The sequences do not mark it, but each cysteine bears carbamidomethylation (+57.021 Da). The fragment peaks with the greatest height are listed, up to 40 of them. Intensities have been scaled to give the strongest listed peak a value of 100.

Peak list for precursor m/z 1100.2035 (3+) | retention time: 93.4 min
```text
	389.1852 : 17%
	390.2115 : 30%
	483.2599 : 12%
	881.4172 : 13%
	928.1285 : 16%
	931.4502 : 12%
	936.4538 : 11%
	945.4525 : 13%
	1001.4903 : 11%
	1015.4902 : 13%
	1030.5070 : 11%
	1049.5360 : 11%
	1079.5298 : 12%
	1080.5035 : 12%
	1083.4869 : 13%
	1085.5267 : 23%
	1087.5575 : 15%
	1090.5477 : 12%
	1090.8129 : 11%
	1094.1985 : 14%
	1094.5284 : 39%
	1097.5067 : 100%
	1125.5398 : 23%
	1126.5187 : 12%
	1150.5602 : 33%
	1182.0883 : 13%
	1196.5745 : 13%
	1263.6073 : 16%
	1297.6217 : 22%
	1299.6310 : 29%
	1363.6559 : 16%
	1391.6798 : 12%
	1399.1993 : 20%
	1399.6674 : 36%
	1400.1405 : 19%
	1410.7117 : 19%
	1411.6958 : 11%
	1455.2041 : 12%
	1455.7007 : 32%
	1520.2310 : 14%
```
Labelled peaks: no assignments
Candidate: no reliable match
Measured neutral mass: 3297.589 Da

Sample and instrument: The sample analysed here came from Homo sapiens. Digest: trypsin. Run on Orbitrap Fusion, fragmented with HCD.